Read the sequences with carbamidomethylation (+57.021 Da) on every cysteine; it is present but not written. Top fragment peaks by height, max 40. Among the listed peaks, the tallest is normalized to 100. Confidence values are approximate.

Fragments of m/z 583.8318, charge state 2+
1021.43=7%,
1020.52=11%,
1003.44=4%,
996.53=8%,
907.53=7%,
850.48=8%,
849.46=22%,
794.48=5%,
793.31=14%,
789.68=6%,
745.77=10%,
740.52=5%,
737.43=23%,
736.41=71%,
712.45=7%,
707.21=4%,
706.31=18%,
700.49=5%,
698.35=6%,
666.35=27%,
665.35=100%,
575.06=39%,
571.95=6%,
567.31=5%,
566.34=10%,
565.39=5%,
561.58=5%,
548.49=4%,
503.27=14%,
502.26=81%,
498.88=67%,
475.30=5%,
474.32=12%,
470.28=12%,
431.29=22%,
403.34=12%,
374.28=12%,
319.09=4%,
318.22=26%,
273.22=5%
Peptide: GIFLAYQNLK
Probability correct: 99%
Mods: none | Chemical formula: C56H87N13O14 | Theoretical neutral mass: 1165.6495 Da | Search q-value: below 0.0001 | Observed mass: 1165.649 Da | Stretches of unproven order: G1-I2, Y6-Q7
Marked peaks: 665.35 (y5) | 502.26 (y4 or b5) | 736.41 (y6) | 498.88 (y8(2+)) | 575.06 (precursor-H2O(2+)) | 666.35 (y5 iso1) | 318.22 (b3) | 737.43 (y6 iso1) | 849.46 (y7) | 431.29 (b4) | 793.31 (b7) | 474.32 (a5) | 403.34 (a4) | 374.28 (y3) | 1020.52 (b9) | 850.48 (y7 iso1) | 996.53 (y8) | 907.53 (b8) | 1021.43 (b9 iso1) | 794.48 (b7 iso1) | 1003.44 (b9-NH3)

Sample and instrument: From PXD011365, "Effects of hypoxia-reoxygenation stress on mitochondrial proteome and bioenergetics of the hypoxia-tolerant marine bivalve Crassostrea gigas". The sample originates from Magallana gigas. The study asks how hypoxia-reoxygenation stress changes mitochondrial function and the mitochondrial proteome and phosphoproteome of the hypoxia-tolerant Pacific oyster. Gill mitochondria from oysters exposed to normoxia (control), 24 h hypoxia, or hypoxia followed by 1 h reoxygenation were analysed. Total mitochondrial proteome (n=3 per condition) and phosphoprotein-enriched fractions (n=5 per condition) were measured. Proteolysis was carried out with trypsin. Fragment tolerance: 0.5 m/z.